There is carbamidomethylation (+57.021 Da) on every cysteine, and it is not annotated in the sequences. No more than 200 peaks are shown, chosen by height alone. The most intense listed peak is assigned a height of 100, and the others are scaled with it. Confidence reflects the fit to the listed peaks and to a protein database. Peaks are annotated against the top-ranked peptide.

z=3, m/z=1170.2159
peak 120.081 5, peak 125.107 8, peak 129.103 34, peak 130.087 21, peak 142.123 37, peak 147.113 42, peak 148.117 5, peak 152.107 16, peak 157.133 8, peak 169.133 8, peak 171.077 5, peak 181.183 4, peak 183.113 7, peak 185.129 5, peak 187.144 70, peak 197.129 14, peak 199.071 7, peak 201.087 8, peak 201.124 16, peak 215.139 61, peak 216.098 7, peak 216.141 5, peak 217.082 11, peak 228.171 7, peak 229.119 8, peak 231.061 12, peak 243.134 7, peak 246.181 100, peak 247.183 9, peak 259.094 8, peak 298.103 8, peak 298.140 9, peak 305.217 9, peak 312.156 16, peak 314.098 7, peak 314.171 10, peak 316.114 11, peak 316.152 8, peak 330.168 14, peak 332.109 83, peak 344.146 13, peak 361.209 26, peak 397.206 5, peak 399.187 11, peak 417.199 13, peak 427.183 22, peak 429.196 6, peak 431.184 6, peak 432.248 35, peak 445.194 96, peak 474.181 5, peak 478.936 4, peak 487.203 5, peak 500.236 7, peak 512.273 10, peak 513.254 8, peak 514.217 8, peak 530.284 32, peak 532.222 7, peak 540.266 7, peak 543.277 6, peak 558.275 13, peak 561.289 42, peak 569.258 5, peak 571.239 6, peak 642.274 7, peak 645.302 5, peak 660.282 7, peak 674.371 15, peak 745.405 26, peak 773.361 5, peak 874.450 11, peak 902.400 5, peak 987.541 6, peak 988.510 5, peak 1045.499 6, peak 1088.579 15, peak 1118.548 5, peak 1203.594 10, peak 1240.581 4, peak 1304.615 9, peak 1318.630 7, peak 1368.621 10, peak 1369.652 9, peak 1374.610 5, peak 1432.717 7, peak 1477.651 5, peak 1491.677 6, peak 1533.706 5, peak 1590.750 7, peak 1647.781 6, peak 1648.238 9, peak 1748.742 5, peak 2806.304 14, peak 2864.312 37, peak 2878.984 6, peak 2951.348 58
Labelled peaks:
y1: 147.113
y2: 246.181
y3: 361.209
y4: 432.248
y5: 561.289
y6: 674.371
y7: 745.405
y8: 874.450
y9: 987.541
y10: 1088.579
y11: 1203.594
y12: 1318.630
y16: 1748.742
y24(2+): 1368.621
y26: 2864.312
y27: 2951.348
y30(2+): 1647.781
b2: 215.139
b3: 330.168
b4: 445.194
b5: 558.275
b6: 645.302
b8: 773.361
b9: 902.400
b14: 1533.706
y1-H2O: 129.103
y1-NH3: 130.087
y2-H2O: 228.171
y5-H2O: 543.277
b2-H2O: 197.129
b3-H2O: 312.156
b4-H2O: 427.183
b5-H2O: 540.266
a2: 187.144
a4: 417.199
a5: 530.284
internal LA-CO: 157.133
internal LS-H2O: 183.113
internal LA: 185.129
internal TD-H2O: 199.071
internal AE: 201.087
internal LS: 201.124
internal SGA: 216.098
internal TD: 217.082
internal DL: 229.119
internal DD: 231.061
internal EL: 243.134
internal EEG-H2O: 298.103
internal DLS-H2O: 298.140
internal TDD-H2O: 314.098
internal ELA: 314.171
internal EEG: 316.114
internal DLS: 316.152
internal TDD: 332.109
internal DDL: 344.146
internal IEAD: 429.196
Imm-F: 120.081
y1 isotope: 148.117
b2 isotope: 216.141
y2 isotope: 247.183
Putative IDs:
* LTDDLSGAEELFELAREEGDDDTLEAIEADVK | near certain, 99%
Chemical formula: C148H234N36O62
Calculated mass: 3507.6264 Da
Mass error: -0.2 ppm
Organism: Cupriavidus necator
Stretches of unproven order: L1-T2, G7-A8, E10-L14, A15-R16, E17-D20

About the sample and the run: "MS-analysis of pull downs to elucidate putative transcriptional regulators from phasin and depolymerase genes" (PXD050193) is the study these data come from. The sample derives from Cupriavidus necator H16. Biotinylated promoter DNA on streptavidin magnetic beads pulled down proteins from French-press lysates. Eluates were separated by SDS-PAGE, then in-gel reduced, alkylated and trypsin-digested, and desalted on C18 StageTips. Analysis used a 50 cm C18 nanoLC column on a Q Exactive HF, DDA top10 HCD. Experimental condition: strain: Re2058/pCB113 (derived from H16); material: promoter pull-down eluate from crude protein extract; medium: mineral salts medium with canola oil and urea; treatment: promoter DNA pull-down. The sample was digested using trypsin. Note that the instrument was Q Exactive HF. The peak lists were processed by MaxQuant, which moves fragments of known charge to their 1+ m/z.